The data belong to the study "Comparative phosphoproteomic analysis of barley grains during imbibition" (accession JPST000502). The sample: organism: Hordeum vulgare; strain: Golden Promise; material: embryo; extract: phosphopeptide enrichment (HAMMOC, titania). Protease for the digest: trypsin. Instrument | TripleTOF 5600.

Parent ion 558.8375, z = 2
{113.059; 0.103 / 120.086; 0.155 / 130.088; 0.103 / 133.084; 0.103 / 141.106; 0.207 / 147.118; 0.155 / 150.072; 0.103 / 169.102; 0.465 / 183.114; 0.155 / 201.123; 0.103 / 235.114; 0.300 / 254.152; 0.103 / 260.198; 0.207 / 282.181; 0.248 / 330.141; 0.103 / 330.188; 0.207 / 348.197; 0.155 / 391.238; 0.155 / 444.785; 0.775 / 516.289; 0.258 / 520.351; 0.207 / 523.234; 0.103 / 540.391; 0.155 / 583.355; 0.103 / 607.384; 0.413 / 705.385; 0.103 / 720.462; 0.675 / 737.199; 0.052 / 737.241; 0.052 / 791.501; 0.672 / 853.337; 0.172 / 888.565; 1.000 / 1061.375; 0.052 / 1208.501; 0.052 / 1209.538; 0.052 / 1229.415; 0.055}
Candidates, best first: {"LDPAISFLLK": "very strong, 99%"}
Modified residues: none | Chemical formula: C54H89N11O14 | Calculated monoisotopic mass: 1115.6590 Da | Precursor mass error: +1.3 ppm | Bonds covered: 6 of 9 | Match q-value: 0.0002 | Residues whose order the peaks leave open: L1-D2, F7-L8, L9-K10
Annotated peaks: 888.565 [y8] | 444.785 [y8^2] | 720.462 [y6] | 791.501 [y7] | 607.384 [y5] | 282.181 [int. PAI] | 260.198 [y2] | 520.351 [y4] | 130.088 [y1-NH3] | 201.123 [a2]